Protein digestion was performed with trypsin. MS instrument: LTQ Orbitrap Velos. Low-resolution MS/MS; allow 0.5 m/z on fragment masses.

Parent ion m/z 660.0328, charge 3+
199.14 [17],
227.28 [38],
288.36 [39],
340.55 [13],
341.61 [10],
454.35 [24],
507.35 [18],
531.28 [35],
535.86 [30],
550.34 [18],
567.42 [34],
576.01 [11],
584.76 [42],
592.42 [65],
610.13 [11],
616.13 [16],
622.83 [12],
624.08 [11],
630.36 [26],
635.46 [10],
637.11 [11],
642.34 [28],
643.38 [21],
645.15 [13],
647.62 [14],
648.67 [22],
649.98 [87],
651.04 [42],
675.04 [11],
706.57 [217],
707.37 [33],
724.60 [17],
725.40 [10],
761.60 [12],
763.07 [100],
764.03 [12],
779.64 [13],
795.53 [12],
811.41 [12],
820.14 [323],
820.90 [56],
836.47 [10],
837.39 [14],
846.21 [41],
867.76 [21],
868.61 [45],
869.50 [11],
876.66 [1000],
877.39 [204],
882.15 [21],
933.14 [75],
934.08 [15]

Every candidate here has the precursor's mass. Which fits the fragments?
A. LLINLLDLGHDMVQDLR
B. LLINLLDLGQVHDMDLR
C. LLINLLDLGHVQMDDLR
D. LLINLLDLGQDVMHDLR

A fits best.

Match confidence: 99%
Assignments: 227.28 (b2); 288.36 (y2); 454.35 (b4); 531.28 (y4); 535.86 (y9^2+); 567.42 (b5); 592.42 (y10^2+); 630.36 (y5); 649.98 (y11^2+); 706.57 (y12^2+); 763.07 (y13^2+); 820.14 (y14^2+); 846.21 (b15^2+); 876.66 (y15^2+); 933.14 (y16^2+)